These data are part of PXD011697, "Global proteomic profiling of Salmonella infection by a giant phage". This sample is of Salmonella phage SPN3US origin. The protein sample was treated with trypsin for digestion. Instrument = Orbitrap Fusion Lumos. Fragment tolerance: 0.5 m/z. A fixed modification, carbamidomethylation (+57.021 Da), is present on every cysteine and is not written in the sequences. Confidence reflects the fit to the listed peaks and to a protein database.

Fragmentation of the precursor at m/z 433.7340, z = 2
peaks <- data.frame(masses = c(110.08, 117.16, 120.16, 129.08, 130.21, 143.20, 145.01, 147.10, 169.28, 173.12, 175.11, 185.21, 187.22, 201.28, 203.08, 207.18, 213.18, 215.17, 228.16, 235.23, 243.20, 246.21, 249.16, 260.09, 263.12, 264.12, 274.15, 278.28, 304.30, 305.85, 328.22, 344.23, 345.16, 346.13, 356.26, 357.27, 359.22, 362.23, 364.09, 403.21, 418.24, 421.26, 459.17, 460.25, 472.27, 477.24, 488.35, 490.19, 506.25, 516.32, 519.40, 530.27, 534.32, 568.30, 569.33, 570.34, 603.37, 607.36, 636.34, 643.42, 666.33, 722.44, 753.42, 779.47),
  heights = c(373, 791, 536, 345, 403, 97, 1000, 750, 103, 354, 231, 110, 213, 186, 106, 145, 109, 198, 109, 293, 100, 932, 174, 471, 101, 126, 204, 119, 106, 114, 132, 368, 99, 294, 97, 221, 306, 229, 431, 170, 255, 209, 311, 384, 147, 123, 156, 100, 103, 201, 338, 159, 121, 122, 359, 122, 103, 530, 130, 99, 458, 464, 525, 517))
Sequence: SGDFTLVK (secure)
Theoretical neutral mass: 865.4545 Da; Precursor error: -1.3 ppm; Intensity explained: 43%; Bond coverage: 7 of 7; Measured neutral mass: 865.453 Da; Order not shown by the fragments: none
Explained peaks: b(2) (145.01); y(2) (246.21); a(2) (117.16); y(1) (147.10); imm F (120.16); y(5) (607.36); y(7) (779.47); b(3) (260.09); y(6) (722.44); y(4) (460.25); y(1)-H2O (129.08); y(3) (359.22); y(2)-H2O (228.16); y(5)^2 (304.30); b(6)-H2O (603.37); b(5)-H2O (490.19)